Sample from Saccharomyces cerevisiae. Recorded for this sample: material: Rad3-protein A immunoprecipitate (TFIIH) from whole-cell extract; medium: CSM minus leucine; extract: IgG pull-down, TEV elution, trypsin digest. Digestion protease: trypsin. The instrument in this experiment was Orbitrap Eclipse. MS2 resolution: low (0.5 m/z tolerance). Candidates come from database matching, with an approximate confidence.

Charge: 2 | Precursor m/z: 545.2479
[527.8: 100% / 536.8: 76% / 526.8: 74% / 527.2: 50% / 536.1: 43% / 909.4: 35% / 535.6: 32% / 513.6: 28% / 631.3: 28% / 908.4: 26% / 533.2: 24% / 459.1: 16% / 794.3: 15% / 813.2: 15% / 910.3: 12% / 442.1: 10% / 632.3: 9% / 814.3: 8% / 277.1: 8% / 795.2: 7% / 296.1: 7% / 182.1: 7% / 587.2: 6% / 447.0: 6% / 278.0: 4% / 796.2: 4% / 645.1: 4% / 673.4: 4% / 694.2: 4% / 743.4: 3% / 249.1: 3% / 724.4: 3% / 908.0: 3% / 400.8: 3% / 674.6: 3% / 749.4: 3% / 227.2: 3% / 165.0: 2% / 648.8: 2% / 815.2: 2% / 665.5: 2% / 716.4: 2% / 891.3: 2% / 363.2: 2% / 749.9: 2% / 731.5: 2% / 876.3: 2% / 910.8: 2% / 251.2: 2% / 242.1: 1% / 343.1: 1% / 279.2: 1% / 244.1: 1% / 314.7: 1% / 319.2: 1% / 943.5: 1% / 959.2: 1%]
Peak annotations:
mz,ion
536.1,parent-18^2+
631.3,b5
908.4,b7
459.1,y3
794.3,b6
813.2,y6
442.1,y3-17
632.3,b5 isotope
814.3,y6 isotope
277.1,b2
296.1,y2
182.1,y1
587.2,y4
249.1,a2
716.4,y5
Candidate sequences:
1. IYPEQYNY (confidence 99%)
PTMs: none
Molecular formula: C52H68N10O16
Monoisotopic mass: 1088.4815 Da
Error: -0.2 ppm
Cleavages seen: 6 of 7
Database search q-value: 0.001
Source protein: General transcription and DNA repair factor IIH helicase subunit XPD/RAD3 (RAD3, P06839)
Residues: 17-24
Protein's organism: Saccharomyces cerevisiae
Measured neutral mass: 1088.481 Da
Peptide ends: one end was not made by the enzyme